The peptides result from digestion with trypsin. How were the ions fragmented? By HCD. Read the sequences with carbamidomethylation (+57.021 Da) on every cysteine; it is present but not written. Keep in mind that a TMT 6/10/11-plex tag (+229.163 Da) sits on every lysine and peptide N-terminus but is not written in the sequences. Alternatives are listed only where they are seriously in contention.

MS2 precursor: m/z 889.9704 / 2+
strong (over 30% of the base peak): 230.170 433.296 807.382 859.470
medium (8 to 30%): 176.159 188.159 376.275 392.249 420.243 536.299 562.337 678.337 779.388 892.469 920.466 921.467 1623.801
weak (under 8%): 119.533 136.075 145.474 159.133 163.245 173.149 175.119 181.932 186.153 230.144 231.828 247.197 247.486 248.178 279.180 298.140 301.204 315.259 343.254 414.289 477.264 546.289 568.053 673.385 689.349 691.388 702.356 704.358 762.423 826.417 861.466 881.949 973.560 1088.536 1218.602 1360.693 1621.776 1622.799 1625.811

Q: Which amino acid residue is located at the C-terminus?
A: Residue: lysine (K).

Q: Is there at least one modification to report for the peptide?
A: Yes, modified as follows: oxidation to kynurenine on W1.

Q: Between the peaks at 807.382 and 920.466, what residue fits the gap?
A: Observed difference: 113.084. Matching residue: leucine or isoleucine (L/I). Residue mass: 113.084.

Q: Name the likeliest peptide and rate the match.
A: W[+3.9949]GSNELPAEEGK
Posterior probability: 0.90

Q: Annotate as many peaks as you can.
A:
230.17,tag ion
859.47,y6
807.38,b5
433.30,y2
376.28,y1
392.25,a1
779.39,a5
921.47,b6 isotope
920.47,b6
420.24,b1
678.34,b4
562.34,y3
892.47,a6
536.30,a3
477.26,b2
691.39,y4
298.14,int PAE
762.42,y5
546.29,b3-H2O

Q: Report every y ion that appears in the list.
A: y1, y2, y3, y4, y5 and y6.

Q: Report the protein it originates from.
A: Sarcoplasmic/endoplasmic reticulum calcium ATPase 2 (ATP2A2, P16615, Homo sapiens), residues 36 to 47; the same sequence is also encoded elsewhere (other genes: 1).